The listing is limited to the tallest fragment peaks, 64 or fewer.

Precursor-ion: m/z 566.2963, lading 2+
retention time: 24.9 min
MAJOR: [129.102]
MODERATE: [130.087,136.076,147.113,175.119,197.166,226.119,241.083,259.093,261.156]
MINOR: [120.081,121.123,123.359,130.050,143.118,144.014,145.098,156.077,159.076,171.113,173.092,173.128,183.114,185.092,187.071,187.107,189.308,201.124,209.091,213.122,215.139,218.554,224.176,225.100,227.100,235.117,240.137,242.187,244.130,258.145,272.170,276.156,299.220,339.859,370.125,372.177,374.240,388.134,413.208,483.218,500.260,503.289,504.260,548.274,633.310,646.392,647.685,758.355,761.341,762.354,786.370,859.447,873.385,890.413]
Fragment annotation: 147.113 is y1 +K | 261.156 is y2 +N | 374.240 is y3 +L | 503.289 is y4 +E | 890.413 is y7 +EEE | 242.187 is b2 +KI | 758.355 is b6 | 129.102 is y1-H2O | 130.087 is y1-NH3 | 244.130 is y2-NH3 | 873.385 is y7-NH3 | 224.176 is b2-H2O
Rank 1: KIEEEELNK
Chance of being right: 99%
Molecular formula: C48H82N12O19
Precursor error: -3.4 ppm
Cleavages seen: 5 of 8
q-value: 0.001
Termini: one end was not made by the enzyme

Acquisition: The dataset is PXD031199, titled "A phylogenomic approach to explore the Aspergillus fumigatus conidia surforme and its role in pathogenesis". Sample details: material: conidial surface peptides (trypsin shaving); medium: potato dextrose agar. Digestion enzyme: trypsin. MS used: Q Exactive HF.